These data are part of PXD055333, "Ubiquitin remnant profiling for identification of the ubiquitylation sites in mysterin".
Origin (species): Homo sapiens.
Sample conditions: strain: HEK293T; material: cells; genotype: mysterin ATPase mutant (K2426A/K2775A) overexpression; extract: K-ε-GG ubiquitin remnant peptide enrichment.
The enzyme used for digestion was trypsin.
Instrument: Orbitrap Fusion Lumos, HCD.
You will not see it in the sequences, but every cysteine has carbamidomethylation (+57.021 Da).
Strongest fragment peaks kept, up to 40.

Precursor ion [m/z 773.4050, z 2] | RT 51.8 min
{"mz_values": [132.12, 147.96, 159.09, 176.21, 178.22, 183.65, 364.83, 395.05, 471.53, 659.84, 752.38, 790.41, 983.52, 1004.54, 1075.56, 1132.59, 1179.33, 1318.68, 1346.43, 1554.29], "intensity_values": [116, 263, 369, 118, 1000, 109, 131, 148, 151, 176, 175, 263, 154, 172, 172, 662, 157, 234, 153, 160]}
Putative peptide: GAVWGATLNK(+114.04)DATK
Match confidence: medium, 70%
Also possible: GAVWGATLNKDATK(+114.04), very low, 20%
These differ only in where the modification sits.
Explained peaks under the best match: 790.41 [y6], 1004.54 [y8], 1075.56 [y9], 1132.59 [y10], 1318.68 [y11], 659.84 [y11^2], 159.09 [imm(W)]